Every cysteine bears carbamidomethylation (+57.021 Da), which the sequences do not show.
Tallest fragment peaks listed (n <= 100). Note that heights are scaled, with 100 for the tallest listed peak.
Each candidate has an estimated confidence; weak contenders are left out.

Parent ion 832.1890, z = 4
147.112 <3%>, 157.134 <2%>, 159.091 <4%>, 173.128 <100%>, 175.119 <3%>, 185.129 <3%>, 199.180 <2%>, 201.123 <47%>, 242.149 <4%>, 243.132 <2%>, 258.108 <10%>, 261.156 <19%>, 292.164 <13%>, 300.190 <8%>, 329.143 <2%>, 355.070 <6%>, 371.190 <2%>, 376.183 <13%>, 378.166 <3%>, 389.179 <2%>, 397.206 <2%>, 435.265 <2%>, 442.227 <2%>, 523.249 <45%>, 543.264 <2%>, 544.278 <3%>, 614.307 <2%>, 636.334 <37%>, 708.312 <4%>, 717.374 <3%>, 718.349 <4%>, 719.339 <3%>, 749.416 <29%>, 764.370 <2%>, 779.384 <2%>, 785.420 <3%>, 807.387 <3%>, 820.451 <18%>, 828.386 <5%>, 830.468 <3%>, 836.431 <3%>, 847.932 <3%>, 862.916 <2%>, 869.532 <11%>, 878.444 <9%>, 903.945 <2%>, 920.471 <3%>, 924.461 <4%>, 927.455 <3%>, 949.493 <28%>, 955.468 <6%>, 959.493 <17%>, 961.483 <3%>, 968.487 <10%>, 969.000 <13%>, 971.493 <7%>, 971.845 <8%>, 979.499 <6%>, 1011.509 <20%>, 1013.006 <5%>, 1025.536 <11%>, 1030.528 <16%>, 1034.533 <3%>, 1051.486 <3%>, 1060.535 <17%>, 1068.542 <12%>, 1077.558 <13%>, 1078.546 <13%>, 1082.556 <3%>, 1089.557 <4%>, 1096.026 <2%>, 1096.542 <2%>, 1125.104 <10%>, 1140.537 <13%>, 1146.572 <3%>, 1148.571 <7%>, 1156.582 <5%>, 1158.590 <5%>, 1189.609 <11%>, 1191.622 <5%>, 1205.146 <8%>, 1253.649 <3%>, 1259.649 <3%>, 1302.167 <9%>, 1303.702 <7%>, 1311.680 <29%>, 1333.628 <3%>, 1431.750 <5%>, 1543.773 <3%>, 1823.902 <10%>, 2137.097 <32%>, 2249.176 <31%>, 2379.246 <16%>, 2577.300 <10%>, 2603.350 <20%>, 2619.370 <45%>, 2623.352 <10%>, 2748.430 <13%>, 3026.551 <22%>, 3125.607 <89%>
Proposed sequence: SIVDYKPN[Deamidated]LDLLEQQHQLIQEALIFDNK - more likely than not; or SIVDYKPNLDLLEQQHQ[Deamidated]LIQEALIFDNK - less likely
The site of the modification is ambiguous.
Precursor neutral mass: 3324.727 Da
Fragment annotation, taking the likeliest candidate: {"147.112": "y1", "157.134": "AL-28 internal", "173.128": "a2", "185.129": "AL internal", "201.123": "b2", "242.149": "QL internal", "243.132": "LE internal", "258.108": "EQ internal", "261.156": "y2", "292.164": "YK internal", "300.190": "b3", "329.143": "QEA internal", "371.190": "LEQ internal", "376.183": "y3", "378.166": "VDY internal", "397.206": "b4-18", "442.227": "IQEA internal", "523.249": "y4", "636.334": "y5", "749.416": "y6", "785.420": "b7-18", "820.451": "y7", "949.493": "y8", "968.487": "y16-18^2+", "969.000": "y16-17^2+", "1025.536": "y17-17^2+", "1060.535": "b27^3+", "1068.542": "b18^2+", "1077.558": "y9", "1125.104": "b19^2+", "1146.572": "b10", "1253.649": "b21^2+", "1259.649": "b11", "1302.167": "y22-17^2+", "1303.702": "y11", "2249.176": "b19", "2577.300": "b22", "2603.350": "y22-17", "2748.430": "y23", "3026.551": "y25", "3125.607": "y26"}

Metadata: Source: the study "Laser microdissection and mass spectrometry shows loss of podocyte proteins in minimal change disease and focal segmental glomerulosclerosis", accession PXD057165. The sample was prepared from Homo sapiens. Experimental condition: material: kidney glomeruli (laser-microdissected, FFPE biopsy); clinical group: membranous nephropathy. For digestion, trypsin was used. Spectra from Q Exactive.